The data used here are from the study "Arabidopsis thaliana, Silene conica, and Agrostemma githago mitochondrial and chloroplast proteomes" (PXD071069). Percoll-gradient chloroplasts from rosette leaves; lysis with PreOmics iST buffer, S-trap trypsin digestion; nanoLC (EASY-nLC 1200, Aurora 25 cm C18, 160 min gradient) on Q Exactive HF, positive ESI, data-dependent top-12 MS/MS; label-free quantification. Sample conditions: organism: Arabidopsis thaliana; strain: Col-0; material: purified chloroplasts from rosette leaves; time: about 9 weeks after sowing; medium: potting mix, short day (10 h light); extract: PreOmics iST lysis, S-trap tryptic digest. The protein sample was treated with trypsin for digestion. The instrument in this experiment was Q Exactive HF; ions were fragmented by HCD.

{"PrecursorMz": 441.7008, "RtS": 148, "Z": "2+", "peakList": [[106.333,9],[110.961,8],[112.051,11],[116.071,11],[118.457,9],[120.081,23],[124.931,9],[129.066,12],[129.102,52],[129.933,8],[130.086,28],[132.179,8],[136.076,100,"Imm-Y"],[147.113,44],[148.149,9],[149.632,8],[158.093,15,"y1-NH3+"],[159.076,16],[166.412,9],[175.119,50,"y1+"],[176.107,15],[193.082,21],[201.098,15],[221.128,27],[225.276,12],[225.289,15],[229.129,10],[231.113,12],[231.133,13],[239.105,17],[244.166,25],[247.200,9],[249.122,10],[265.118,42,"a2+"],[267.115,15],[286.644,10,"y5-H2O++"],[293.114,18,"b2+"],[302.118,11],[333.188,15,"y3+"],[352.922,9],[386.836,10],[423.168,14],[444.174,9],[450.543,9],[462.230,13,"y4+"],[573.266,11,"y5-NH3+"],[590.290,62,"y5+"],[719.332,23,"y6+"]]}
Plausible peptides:
  YEQEASR (prob. 99%)
Mods: none
Theoretical neutral mass: 881.3879 Da
Share of listed intensity explained: 40%
Bonds covered: 5 of 6
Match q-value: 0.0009